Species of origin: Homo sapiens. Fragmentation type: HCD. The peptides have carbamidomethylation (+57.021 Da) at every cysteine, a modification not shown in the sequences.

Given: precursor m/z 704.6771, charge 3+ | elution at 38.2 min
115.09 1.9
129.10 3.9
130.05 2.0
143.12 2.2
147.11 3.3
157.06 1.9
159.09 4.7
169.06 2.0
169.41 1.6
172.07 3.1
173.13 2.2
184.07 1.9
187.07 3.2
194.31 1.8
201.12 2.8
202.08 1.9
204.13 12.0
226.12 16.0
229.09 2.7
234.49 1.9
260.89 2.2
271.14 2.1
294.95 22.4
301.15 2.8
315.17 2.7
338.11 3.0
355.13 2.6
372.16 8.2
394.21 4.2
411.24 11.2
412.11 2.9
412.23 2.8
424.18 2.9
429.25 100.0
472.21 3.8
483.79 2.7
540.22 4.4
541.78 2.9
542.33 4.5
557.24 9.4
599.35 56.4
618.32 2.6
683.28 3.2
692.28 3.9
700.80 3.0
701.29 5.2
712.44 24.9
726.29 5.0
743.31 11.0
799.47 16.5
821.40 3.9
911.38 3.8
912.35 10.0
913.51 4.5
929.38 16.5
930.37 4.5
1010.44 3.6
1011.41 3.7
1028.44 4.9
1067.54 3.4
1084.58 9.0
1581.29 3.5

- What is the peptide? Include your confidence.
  {"WGQGQGEGEVGNNSLGLPQGK": "99%"}

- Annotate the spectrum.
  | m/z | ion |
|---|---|
| 129.10 | y1-H2O |
| 147.11 | y1 |
| 159.09 | immonium W |
| 169.06 | GE-H2O internal |
| 172.07 | GN internal |
| 173.13 | SL-CO internal |
| 184.07 | NS-H2O internal |
| 187.07 | GE internal |
| 201.12 | SL internal |
| 202.08 | NS internal |
| 204.13 | y2 |
| 226.12 | PQ internal |
| 229.09 | NN internal |
| 271.14 | VGN internal |
| 315.17 | y3-NH3 |
| 355.13 | b3-NH3 |
| 372.16 | b3 |
| 411.24 | y4-H2O |
| 429.25 | y4 |
| 540.22 | b5-NH3 |
| 542.33 | y5 |
| 557.24 | b5 |
| 599.35 | y6 |
| 712.44 | y7 |
| 726.29 | b7-NH3 |
| 743.31 | b7 |
| 799.47 | y8 |
| 911.38 | b9-H2O |
| 912.35 | b9-NH3 |
| 913.51 | y9 |
| 929.38 | b9 |
| 1010.44 | b10-H2O |
| 1011.41 | b10-NH3 |
| 1028.44 | b10 |
| 1067.54 | y11-NH3 |
| 1084.58 | y11 |

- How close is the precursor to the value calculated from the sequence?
  Error +3.0 ppm vs. calculated m/z 704.6750.

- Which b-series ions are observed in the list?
  b3, b5, b7, b9 and b10.